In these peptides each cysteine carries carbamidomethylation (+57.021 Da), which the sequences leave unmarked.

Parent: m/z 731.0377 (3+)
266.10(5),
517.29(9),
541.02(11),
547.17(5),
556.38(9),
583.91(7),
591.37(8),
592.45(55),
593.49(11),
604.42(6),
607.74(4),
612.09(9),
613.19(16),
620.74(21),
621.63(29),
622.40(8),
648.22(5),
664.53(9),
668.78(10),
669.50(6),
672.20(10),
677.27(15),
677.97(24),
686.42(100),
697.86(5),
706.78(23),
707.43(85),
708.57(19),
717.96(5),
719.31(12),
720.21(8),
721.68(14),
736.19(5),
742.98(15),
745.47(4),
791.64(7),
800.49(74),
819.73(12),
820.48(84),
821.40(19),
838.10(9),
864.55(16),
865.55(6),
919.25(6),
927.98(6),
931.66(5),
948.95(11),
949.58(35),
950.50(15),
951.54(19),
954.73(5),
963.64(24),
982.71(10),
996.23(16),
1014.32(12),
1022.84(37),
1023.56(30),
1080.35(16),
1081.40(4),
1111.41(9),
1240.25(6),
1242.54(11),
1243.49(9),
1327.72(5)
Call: K[Label:13C(6)]VTGMNNLSCMEIDPSAALK[Label:13C(6)] - 0.90
Chemical formula: C78[13C]12H155N25O31S3 | Theoretical neutral mass: 2190.0886 Da | Bond coverage: 9 of 19 | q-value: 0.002 | Organism: Saccharomyces cerevisiae | Measured neutral mass: 2190.091 Da | Order not shown by the fragments: K1-L8, P15-A17, L19-K20
Peak labels:
- 266.10: y2
- 592.45: y6
- 707.43: y7
- 820.48: y8
- 949.58: y9
- 541.02: y10^2+
- 620.74: y11^2+
- 1327.72: y12
- 664.53: y12^2+
- 864.55: b8
- 951.54: b9
- 556.38: b10^2+
- 1242.54: b11
- 686.42: b12^2+
- 742.98: b13^2+
- 800.49: b14^2+
- 927.98: b17^2+
- 963.64: b18^2+
- 931.66: y9-18
- 593.49: y6 iso1
- 708.57: y7 iso1
- 821.40: y8 iso1
- 865.55: b8 iso1
- 950.50: y9 iso1
- 1243.49: b11 iso1

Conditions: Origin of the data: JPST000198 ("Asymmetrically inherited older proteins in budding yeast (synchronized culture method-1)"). Sample from Saccharomyces cerevisiae. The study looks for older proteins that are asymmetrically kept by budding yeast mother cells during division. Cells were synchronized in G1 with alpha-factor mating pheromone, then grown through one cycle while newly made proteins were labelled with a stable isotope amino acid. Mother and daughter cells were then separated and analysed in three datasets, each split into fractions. Sample details: material: daughter cells; treatment: alpha-factor synchronization; time: one cell cycle after G1 release; fraction: fraction 11. Cleavage enzyme: trypsin. Data acquired on LTQ Orbitrap. Expect fragment mass errors of up to 0.5 m/z.